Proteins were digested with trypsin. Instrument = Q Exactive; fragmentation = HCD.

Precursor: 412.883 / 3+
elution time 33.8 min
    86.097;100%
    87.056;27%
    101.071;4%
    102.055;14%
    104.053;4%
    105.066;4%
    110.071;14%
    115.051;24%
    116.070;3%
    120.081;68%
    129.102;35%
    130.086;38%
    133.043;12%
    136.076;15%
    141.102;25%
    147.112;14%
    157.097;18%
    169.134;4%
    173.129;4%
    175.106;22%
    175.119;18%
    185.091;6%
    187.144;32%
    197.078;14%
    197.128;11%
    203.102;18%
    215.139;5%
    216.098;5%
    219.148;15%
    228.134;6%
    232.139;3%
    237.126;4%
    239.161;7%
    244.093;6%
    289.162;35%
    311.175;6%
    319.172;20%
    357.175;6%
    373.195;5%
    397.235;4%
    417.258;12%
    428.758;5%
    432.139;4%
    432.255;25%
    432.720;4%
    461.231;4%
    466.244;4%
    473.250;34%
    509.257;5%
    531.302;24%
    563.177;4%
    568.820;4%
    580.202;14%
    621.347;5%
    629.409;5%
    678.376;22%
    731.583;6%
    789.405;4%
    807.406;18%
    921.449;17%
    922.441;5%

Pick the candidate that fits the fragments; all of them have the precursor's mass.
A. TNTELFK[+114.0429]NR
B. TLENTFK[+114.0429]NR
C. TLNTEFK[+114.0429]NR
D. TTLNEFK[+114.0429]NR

The answer is D. Totals of matched b and y ions: 5 for A, 5 for B, 6 for C and 8 for D.

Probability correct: 0.99
Annotation:
imm L/I	86.097
imm N	87.056
imm E	102.055
imm F	120.081
a2	175.106
y1	175.119
b2-H2O	185.091
internal TL-CO	187.144
internal TL-H2O	197.128
b2	203.102
internal TL	215.139
internal NE-CO	216.098
internal LN	228.134
internal NE	244.093
y2	289.162
internal LNE	357.175
y6++	461.231
y7-NH3++	509.257
y3	531.302
y4	678.376
y5-H2O	789.405
y5	807.406
y6	921.449